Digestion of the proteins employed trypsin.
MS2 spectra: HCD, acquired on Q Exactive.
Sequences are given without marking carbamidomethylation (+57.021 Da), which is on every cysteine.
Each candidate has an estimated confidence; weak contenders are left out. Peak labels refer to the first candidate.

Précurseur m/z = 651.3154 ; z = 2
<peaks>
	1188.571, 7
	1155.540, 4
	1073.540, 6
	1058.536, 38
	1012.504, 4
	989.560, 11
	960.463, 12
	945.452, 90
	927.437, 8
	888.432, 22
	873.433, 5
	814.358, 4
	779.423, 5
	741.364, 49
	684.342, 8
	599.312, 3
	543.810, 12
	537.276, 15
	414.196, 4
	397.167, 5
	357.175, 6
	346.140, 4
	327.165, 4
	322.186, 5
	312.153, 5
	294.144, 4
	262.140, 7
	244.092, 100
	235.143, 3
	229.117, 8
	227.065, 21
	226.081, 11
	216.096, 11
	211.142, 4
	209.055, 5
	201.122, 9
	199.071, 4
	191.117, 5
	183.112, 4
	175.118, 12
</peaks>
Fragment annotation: 175.118 [y1 +R] | 322.186 [y2 +F] | 537.276 [y4 +SQ] | 684.342 [y5 +F] | 741.364 [y6 +G] | 888.432 [y7 +F] | 945.452 [y8 +G] | 1058.536 [y9 +I] | 244.092 [b2 +DQ] | 357.175 [b3 +I] | 414.196 [b4 +G] | 927.437 [y8-H2O] | 226.081 [b2-H2O] | 227.065 [b2-NH3] | 397.167 [b4-NH3] | 216.096 [a2]
Potential peptides:
#1 DQIGFGFSQFR, confident, 99%
Molecular formula: C60H84N16O17
Calculated monoisotopic mass: 1300.6200 Da
Matched intensity: 74%
Bonds covered: 8 of 10
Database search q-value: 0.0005
Observed mass: 1300.616 Da
Residues the ladder does not order: D1-Q2, S8-Q9